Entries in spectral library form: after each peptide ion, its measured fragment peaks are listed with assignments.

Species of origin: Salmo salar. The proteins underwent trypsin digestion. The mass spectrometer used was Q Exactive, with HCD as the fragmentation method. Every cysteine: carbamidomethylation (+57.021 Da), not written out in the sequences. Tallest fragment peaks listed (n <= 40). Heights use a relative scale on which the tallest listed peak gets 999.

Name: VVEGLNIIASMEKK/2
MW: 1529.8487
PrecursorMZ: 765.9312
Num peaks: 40
110.072 110
120.081 176
129.103 421 y1-H2O+
134.692 24
134.993 40
136.076 62
141.037 28
143.081 28
159.092 51
162.389 29
169.097 27
171.149 361 a2+
175.119 48
178.053 999
199.145 183 b2+
201.123 30
210.025 316
228.135 33
239.887 25
240.134 42
242.150 38
246.127 36
262.056 27
275.208 35 y2+
286.139 39 internal VEG
328.190 26 b3+
341.214 28
375.142 29
399.221 28
501.908 32
622.327 35 y5+
693.354 123 y6+
806.440 147 y7+
823.399 32
960.423 34
1013.546 37
1033.566 97 y9+
1203.677 44 y11+
1204.654 48
1332.698 59 y12+
Conf.: 99%

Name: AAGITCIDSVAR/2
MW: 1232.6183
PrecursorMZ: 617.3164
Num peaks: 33
86.098 999 immonium L/I
86.648 70
87.855 84
92.359 237
92.364 158
94.887 73
105.115 74
115.087 126 a2+
120.081 119
123.329 79
129.103 395
130.088 82
136.076 168
138.894 71
142.411 80
143.082 119 b2+
143.118 429
147.112 113
162.408 105
163.670 82
175.119 189 y1+
185.128 83
200.102 579 b3+
285.192 173
370.678 86
394.630 104
432.258 174 y4+
447.176 83
547.288 114 y5+
660.369 141 y6+
715.408 123
820.393 412 y7+
921.443 882 y8+
Conf.: 99%